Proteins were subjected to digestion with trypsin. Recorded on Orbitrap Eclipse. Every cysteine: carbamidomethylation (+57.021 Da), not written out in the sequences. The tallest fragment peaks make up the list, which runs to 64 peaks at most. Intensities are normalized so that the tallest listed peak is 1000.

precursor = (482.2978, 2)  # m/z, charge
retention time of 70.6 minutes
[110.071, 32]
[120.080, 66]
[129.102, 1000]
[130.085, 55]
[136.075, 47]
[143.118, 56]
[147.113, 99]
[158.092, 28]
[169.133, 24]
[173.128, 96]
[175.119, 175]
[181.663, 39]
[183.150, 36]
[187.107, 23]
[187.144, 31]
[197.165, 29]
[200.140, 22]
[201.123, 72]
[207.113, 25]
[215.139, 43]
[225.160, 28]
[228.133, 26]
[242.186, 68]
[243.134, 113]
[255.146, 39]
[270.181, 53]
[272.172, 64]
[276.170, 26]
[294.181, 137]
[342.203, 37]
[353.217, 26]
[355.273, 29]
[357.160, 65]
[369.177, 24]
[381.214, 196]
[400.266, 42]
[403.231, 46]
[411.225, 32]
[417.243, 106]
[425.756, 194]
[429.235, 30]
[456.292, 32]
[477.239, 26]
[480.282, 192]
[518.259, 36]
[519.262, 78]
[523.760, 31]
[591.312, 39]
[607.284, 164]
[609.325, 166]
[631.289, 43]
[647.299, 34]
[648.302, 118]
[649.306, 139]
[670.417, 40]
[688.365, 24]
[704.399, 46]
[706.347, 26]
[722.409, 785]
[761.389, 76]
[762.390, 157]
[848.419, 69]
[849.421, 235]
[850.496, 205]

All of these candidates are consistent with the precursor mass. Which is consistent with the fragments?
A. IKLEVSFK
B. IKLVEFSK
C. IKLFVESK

Best fit: A

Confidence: confident, 99%
Peak labels:
m/z 120.080: F immonium
m/z 129.102: y1-H2O
m/z 130.085: y1-NH3
m/z 147.113: y1
m/z 225.160: b2-NH3
m/z 242.186: b2
m/z 276.170: y2-H2O
m/z 294.181: y2
m/z 342.203: int(LEV)
m/z 355.273: b3
m/z 381.214: y3
m/z 417.243: y7-NH3++
m/z 425.756: y7++
m/z 429.235: int(LEVS)
m/z 480.282: y4
m/z 591.312: y5-H2O
m/z 609.325: y5
m/z 670.417: b6
m/z 704.399: y6-H2O
m/z 722.409: y6
m/z 850.496: y7